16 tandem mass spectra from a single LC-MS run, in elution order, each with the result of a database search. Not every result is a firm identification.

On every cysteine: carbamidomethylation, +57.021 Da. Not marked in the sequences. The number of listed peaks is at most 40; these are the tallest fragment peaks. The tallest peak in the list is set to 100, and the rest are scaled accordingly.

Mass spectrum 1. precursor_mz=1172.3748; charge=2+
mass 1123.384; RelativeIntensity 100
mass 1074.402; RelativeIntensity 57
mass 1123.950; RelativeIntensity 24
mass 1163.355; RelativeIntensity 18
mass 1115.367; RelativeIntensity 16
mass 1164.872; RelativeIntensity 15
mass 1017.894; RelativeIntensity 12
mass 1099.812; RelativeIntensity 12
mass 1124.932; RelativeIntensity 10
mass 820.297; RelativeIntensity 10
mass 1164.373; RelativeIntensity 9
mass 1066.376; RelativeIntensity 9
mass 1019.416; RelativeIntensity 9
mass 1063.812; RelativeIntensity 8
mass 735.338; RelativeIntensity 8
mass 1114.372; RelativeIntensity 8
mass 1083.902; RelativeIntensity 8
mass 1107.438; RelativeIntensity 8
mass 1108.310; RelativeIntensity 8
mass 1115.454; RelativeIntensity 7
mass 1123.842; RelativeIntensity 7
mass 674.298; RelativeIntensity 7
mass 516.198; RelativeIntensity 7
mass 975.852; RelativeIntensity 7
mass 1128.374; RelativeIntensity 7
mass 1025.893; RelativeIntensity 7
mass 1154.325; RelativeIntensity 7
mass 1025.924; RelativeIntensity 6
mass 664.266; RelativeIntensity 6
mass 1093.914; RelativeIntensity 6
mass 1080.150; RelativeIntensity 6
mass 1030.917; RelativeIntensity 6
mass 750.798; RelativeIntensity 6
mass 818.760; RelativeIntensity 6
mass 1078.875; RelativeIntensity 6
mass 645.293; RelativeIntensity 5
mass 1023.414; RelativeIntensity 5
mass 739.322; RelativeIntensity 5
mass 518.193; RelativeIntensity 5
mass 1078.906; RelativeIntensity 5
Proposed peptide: not identified

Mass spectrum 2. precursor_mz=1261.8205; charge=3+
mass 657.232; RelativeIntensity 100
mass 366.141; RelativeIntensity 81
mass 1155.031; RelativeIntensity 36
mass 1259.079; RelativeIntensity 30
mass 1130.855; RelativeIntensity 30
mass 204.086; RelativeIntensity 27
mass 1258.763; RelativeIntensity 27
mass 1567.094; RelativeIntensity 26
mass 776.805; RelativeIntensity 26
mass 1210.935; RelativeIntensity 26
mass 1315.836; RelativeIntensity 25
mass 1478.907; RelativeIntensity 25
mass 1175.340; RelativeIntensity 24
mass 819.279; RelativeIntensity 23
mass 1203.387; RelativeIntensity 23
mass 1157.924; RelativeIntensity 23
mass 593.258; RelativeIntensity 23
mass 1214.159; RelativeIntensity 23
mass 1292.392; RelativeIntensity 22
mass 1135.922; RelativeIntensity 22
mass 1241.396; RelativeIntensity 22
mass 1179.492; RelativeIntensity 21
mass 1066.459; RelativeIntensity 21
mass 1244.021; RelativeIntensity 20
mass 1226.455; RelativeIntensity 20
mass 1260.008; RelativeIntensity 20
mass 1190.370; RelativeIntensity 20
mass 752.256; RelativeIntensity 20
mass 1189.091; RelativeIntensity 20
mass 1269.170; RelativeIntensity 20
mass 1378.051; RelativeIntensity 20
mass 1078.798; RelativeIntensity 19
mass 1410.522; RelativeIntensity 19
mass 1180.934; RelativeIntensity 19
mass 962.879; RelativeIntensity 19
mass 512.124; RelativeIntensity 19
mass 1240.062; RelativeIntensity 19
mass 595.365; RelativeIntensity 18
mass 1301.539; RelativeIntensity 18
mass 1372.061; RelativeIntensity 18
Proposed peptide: unknown

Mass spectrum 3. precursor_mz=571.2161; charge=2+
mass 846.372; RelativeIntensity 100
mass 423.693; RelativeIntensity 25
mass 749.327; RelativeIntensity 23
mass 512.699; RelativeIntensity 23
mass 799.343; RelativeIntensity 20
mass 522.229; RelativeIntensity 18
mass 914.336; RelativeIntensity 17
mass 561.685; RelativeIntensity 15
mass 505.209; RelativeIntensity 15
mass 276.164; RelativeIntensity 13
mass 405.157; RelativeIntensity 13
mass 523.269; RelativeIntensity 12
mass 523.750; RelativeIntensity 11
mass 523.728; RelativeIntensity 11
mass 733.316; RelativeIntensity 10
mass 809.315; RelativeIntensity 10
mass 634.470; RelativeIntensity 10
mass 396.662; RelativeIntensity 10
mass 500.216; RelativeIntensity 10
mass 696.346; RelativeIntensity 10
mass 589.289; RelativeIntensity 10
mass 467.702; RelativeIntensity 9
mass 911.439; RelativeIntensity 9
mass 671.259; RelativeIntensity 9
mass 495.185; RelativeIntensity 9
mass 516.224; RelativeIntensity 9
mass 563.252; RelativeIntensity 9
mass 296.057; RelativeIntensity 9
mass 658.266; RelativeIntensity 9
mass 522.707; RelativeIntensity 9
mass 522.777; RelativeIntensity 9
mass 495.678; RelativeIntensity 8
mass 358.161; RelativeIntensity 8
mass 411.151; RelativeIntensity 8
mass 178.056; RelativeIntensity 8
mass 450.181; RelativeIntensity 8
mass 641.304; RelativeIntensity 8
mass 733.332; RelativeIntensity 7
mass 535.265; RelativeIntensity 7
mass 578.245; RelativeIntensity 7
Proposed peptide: S[+79.9663]QPCDLDAR
Posterior probability: 50%
Identified fragments:
589.289 → y5
749.327 → y6
846.372 → y7
423.693 → y7 2+
522.229 → p-H3PO4 2+

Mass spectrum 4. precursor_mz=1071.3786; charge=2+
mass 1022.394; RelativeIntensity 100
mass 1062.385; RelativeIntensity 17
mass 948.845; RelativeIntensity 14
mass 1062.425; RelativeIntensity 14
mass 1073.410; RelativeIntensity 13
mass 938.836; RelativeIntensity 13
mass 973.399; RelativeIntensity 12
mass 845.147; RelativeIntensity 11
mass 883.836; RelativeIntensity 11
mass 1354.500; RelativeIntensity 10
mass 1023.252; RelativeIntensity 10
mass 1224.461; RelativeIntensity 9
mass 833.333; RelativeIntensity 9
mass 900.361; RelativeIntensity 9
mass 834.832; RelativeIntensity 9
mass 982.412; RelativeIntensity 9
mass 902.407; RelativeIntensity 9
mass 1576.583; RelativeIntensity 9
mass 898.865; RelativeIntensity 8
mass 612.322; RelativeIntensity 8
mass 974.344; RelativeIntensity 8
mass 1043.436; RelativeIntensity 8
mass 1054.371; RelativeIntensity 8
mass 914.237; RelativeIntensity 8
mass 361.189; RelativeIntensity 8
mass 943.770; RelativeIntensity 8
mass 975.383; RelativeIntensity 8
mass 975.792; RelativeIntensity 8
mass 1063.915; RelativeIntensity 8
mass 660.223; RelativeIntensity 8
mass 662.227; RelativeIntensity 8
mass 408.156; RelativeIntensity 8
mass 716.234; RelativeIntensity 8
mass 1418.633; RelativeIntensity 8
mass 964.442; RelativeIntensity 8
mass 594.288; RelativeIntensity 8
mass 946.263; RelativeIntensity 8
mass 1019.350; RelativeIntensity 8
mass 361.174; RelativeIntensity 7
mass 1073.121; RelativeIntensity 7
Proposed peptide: none found

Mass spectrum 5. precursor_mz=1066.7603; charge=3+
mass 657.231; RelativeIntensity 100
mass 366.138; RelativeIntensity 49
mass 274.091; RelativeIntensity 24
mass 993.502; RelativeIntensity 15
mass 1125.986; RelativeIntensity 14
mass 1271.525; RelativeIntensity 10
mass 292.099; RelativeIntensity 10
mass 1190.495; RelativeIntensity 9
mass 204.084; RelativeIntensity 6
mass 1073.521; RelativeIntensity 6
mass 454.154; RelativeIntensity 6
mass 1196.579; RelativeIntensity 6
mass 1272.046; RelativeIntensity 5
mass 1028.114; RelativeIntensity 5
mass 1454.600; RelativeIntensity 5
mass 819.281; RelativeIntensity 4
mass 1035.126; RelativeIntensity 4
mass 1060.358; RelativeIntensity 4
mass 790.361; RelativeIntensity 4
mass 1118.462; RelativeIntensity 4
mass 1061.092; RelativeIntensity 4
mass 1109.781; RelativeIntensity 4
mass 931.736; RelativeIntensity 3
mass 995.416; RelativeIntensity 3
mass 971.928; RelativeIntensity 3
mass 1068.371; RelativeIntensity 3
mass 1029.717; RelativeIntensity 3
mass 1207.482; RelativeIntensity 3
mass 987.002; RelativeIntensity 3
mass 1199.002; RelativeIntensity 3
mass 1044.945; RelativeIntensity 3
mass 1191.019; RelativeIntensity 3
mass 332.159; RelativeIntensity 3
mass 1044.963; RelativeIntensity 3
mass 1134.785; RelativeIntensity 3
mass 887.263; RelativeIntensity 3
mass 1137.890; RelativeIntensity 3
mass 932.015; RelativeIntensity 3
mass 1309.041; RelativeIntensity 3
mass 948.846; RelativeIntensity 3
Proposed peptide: unidentified

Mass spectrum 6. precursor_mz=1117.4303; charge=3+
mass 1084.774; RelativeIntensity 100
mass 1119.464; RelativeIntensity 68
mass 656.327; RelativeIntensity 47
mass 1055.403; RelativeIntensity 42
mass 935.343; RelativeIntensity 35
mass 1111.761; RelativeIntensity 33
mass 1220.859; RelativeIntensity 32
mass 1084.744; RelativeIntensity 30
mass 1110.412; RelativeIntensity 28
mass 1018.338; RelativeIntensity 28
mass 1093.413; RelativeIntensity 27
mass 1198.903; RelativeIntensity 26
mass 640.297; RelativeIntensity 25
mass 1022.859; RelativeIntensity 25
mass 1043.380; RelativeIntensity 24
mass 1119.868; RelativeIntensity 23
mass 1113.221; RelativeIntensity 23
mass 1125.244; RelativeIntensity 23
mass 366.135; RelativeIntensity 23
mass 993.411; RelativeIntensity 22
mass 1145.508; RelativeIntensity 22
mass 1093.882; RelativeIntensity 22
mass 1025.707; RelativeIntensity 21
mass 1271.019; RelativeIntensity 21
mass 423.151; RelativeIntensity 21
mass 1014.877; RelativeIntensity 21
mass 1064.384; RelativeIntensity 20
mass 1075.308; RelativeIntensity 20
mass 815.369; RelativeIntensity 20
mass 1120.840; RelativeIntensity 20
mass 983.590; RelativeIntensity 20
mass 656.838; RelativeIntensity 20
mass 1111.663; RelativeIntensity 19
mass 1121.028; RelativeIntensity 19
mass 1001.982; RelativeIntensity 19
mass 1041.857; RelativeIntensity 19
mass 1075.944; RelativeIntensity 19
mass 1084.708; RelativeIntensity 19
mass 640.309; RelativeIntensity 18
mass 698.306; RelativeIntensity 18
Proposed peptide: no peptide assigned

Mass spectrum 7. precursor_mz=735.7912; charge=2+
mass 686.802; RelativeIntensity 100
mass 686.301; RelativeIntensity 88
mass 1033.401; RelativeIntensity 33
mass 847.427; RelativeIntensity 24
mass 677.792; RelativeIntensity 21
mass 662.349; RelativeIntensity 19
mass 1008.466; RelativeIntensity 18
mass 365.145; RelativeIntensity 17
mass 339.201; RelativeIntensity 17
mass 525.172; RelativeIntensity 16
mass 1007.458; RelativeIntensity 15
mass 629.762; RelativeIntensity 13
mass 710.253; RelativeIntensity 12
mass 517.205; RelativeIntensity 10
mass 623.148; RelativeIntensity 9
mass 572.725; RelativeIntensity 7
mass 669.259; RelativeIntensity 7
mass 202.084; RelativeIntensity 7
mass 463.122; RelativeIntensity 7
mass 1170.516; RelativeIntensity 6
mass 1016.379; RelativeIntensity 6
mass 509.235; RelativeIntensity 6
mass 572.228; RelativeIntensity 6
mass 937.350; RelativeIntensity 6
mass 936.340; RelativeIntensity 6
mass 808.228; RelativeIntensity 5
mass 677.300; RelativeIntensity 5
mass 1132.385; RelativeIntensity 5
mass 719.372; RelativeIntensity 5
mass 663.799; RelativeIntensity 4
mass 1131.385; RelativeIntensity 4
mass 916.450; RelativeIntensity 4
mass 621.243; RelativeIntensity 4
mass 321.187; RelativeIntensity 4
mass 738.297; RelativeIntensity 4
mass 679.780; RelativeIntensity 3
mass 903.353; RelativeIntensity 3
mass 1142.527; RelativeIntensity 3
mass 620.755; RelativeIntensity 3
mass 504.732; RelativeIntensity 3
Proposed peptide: no confident match

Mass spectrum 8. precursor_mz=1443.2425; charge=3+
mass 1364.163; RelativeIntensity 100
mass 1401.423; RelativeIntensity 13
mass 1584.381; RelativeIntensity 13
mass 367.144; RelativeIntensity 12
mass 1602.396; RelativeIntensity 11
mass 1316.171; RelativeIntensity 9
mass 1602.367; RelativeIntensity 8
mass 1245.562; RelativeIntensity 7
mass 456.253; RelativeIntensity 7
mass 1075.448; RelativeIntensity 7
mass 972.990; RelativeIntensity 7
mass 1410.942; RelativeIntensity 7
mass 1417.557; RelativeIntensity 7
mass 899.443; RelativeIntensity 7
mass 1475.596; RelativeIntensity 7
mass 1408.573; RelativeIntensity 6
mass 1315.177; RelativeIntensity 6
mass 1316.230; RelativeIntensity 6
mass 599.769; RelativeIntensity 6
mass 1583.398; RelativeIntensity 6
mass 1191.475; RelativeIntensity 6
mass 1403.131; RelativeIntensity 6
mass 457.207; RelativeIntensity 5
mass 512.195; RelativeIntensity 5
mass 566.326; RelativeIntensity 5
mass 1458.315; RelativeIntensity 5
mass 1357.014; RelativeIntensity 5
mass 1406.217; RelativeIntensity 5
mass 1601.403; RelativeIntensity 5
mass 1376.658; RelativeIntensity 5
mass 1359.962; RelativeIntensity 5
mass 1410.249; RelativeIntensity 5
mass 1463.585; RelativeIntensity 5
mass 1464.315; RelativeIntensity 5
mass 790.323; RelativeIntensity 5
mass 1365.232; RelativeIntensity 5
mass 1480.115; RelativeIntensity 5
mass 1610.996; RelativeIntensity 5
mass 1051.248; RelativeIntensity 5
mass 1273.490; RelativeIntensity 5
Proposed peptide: none found

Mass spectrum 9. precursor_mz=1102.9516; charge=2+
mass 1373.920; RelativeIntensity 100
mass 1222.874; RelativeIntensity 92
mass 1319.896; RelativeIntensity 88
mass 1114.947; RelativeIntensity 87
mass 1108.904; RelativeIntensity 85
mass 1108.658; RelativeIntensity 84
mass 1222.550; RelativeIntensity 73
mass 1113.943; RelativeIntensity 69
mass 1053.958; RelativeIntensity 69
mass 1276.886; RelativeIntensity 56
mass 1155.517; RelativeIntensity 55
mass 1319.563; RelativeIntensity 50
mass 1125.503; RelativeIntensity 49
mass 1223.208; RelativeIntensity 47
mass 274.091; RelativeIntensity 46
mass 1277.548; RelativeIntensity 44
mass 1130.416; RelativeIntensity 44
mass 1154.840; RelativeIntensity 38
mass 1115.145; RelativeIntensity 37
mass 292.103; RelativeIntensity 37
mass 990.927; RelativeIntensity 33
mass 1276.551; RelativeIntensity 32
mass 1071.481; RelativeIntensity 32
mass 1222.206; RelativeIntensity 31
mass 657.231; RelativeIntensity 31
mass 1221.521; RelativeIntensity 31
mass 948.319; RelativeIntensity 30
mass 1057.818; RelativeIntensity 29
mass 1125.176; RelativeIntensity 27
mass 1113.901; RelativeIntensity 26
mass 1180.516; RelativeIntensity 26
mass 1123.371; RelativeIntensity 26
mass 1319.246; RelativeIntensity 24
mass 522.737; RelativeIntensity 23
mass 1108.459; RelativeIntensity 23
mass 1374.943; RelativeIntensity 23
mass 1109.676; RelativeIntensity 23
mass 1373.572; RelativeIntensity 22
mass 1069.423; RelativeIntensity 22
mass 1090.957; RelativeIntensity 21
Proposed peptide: no confident match

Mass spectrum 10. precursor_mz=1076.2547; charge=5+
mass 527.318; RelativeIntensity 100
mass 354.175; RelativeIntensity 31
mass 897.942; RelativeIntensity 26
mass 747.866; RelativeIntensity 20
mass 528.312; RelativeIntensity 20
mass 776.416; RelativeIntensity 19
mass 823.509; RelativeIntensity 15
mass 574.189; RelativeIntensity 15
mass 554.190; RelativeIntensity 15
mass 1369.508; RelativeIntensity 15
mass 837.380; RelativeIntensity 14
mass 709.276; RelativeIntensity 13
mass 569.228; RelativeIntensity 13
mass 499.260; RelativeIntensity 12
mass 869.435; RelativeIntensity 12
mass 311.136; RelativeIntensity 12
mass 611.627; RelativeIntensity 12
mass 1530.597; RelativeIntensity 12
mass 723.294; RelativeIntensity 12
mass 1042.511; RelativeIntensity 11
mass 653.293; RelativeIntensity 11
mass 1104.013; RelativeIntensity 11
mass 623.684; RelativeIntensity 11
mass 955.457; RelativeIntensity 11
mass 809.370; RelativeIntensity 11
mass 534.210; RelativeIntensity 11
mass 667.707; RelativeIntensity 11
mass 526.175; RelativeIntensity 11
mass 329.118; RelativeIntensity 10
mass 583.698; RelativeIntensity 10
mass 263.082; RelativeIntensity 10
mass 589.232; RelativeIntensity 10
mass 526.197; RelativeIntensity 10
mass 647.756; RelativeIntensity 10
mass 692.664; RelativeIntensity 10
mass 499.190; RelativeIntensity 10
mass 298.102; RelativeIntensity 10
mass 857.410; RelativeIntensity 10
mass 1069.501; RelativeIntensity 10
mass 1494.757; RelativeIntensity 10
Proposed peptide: unassigned

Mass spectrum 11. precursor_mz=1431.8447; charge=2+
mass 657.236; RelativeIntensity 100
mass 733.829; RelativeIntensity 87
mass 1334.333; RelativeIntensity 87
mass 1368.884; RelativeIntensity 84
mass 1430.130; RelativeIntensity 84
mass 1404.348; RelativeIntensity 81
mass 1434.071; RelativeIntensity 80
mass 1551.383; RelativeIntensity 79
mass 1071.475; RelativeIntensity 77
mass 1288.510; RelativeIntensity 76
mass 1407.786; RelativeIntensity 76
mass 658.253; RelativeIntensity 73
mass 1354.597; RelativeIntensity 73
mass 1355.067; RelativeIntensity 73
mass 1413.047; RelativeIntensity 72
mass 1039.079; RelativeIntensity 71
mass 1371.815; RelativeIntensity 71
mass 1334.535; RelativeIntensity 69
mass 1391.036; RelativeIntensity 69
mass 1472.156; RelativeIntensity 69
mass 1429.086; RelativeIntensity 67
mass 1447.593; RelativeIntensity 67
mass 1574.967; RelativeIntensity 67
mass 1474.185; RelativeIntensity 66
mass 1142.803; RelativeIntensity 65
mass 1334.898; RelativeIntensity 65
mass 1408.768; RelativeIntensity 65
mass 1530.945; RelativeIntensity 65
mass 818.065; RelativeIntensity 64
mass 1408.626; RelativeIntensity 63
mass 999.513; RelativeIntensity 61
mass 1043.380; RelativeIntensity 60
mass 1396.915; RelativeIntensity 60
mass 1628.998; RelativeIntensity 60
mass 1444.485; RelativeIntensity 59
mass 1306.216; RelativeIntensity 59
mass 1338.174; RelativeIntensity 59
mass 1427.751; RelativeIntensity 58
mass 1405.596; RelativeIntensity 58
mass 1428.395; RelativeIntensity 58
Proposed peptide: unassigned

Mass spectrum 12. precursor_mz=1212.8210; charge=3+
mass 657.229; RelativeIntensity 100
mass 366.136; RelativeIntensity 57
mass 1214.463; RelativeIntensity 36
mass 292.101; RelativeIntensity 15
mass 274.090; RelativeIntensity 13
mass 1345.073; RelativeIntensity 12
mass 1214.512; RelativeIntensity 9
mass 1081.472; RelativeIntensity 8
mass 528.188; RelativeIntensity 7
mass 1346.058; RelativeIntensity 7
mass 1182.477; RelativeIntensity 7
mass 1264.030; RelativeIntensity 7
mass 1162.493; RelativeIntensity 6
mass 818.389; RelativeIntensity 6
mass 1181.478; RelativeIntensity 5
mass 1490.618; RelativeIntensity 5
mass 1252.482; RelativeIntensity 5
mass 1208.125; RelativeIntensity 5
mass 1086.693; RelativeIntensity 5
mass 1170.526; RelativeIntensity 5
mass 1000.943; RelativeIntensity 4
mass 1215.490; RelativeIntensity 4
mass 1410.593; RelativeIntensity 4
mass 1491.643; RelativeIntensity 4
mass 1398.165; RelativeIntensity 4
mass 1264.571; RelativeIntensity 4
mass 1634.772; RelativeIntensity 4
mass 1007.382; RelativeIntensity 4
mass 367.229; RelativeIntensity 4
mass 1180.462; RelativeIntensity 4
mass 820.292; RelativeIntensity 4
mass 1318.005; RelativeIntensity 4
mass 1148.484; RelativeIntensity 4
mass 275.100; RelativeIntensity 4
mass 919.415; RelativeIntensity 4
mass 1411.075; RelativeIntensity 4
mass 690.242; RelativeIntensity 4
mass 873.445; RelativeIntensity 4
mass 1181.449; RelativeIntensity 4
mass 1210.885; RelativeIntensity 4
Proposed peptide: no peptide assigned

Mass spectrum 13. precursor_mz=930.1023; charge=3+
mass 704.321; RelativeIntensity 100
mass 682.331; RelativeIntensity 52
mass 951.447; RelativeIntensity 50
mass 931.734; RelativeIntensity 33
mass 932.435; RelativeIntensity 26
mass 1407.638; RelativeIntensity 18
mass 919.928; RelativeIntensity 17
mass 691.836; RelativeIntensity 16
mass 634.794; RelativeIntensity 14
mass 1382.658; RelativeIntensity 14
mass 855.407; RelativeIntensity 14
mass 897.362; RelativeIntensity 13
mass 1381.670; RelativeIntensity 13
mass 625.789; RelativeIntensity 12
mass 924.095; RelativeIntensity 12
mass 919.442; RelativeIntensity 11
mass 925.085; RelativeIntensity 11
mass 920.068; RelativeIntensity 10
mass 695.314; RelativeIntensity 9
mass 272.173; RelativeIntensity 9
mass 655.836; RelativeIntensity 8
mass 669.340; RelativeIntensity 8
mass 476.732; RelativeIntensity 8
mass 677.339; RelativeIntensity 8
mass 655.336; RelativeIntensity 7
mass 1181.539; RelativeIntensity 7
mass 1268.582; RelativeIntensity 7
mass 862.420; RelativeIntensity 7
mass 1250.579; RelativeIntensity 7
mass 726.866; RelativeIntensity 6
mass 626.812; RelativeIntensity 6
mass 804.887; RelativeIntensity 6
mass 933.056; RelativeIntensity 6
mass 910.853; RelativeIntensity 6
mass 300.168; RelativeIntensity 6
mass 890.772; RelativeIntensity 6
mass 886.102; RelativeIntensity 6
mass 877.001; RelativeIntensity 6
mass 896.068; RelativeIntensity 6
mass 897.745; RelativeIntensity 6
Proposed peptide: no reliable match

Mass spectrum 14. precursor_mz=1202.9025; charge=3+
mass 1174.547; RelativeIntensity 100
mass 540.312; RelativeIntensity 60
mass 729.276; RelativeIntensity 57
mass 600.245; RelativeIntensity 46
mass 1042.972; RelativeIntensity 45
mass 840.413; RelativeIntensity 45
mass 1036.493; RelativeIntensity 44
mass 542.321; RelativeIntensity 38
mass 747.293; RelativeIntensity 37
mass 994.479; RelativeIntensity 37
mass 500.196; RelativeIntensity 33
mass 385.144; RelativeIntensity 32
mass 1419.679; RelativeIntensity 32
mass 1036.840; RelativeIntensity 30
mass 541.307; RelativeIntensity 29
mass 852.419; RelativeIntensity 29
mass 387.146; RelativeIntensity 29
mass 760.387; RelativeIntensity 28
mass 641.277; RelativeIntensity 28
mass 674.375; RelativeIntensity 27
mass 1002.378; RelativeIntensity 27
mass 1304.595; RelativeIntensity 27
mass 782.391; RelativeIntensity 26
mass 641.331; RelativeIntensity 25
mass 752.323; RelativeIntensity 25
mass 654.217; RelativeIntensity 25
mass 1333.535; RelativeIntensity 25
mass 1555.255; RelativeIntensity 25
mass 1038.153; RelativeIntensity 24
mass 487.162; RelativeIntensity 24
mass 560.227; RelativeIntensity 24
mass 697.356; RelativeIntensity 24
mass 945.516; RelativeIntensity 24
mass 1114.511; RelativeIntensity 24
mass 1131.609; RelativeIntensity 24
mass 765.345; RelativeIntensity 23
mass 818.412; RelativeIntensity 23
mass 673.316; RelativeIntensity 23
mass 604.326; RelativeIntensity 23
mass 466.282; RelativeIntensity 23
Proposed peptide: [+42.0106]-AEQEPTAEQLAQIAAENEEDEHSVNYKPPAQK
Posterior probability: 60%
Identified fragments:
540.312 → y5
945.516 → y8
1131.609 → y10
1042.972 → y18 2+
1419.679 → y25 2+
500.196 → b4

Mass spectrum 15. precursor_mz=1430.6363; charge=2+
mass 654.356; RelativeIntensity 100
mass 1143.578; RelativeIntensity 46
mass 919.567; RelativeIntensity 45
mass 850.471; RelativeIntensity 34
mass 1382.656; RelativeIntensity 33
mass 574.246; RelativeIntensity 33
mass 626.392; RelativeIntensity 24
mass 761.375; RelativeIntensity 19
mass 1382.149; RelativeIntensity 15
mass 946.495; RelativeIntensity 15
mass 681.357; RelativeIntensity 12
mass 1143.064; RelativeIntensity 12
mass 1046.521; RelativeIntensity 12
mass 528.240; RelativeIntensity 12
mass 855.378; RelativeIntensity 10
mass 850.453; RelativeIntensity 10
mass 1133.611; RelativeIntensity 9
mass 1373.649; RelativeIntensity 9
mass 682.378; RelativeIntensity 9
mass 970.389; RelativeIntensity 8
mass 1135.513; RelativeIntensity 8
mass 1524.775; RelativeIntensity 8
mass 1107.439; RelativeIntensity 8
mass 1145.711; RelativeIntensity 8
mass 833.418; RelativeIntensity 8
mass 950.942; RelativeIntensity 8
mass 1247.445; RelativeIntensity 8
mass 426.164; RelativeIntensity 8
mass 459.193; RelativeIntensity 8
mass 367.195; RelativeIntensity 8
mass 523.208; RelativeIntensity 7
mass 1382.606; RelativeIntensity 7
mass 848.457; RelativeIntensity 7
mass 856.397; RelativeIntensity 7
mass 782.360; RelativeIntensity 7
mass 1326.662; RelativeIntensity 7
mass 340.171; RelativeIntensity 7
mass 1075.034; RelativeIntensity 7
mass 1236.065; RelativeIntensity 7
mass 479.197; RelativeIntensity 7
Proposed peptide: unidentified

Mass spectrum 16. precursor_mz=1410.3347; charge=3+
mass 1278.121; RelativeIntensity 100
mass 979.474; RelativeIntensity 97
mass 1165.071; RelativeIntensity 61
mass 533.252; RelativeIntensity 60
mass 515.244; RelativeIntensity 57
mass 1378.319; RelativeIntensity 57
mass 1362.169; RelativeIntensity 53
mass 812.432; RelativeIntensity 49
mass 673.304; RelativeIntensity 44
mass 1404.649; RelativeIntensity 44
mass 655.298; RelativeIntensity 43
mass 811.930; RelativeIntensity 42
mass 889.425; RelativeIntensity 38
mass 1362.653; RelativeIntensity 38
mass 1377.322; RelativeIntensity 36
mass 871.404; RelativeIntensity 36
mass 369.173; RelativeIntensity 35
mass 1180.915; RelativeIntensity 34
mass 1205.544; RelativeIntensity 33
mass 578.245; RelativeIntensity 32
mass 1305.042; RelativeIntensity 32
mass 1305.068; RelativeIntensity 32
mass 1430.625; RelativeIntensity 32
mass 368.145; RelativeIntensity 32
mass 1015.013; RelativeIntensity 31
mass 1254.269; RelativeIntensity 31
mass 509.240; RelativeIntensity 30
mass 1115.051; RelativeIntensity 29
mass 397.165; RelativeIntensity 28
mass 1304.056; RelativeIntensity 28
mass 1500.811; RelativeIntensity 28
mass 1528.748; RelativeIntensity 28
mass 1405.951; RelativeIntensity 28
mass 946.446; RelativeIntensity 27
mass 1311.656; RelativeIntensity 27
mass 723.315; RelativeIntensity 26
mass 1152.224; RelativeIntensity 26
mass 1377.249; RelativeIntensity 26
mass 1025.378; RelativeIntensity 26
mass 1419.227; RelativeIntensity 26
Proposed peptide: no peptide assigned

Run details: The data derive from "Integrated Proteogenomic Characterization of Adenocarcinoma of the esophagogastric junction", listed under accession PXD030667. The sample comes from Homo sapiens. The protease used was trypsin. Analysis was carried out on autoflex.